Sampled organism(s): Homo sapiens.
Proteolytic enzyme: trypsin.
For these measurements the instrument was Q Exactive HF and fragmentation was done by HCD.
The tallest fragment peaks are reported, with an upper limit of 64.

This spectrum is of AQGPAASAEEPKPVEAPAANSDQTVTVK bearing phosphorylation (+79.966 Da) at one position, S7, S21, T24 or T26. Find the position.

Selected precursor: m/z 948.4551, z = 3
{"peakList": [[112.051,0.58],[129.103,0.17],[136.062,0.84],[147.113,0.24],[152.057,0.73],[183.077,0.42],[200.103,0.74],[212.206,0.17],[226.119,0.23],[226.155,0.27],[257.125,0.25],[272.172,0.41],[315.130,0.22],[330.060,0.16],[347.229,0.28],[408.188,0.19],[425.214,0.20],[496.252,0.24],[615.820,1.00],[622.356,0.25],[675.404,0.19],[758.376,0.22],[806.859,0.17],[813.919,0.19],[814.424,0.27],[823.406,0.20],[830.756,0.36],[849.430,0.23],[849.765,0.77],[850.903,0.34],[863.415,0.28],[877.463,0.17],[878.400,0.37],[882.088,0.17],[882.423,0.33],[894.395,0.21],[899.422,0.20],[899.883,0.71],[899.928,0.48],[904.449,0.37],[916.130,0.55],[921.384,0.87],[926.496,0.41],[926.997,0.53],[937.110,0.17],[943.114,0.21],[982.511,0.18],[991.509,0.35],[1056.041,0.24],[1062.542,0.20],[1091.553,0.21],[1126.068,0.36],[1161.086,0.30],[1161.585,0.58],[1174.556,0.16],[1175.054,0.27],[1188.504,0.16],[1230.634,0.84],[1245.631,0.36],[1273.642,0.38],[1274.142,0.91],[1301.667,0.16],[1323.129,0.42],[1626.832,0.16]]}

Looking at y12++ at 615.820, y18++ at 926.496 and y12 at 1230.634, the match is with S7, not with S21. Fits S7, not T24: y12++ at 615.820, y18++ at 926.496 and y12 at 1230.634. y12++ at 615.820, y18++ at 926.496 and y12 at 1230.634: consistent with S7, not with T26. S7 is the modified position, so the peptide reads AQGPAAS[Phospho]AEEPKPVEAPAANSDQTVTVK.

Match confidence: 99%
Assignments: 615.820 is y12++, 1274.142 is y26-H3PO4++ iso1, 1230.634 is y12, 200.103 is b2, 1161.585 is y23-H3PO4++ iso1, 926.997 is y18++ iso1, 183.077 is b2-NH3, 926.496 is y18++, 1273.642 is y26-H3PO4++, 991.509 is y9, 882.423 is y26+++ iso1, 1161.086 is y23-H3PO4++, 347.229 is y3, 814.424 is y16++ iso1, 1175.054 is y22++ iso1, 257.125 is b3, 622.356 is int PKPVEA, 147.113 is y1, 496.252 is b6, 226.119 is int GPA, 758.376 is b16-H3PO4++, 894.395 is b10-H3PO4, 425.214 is b5, 1062.542 is y10, 813.919 is y16++, 408.188 is b5-NH3, 675.404 is y6, 982.511 is y19-NH3++, 882.088 is y26+++, 129.103 is y1-H2O, 877.463 is y8, 1174.556 is y22++, 1626.832 is y16, 1301.667 is y13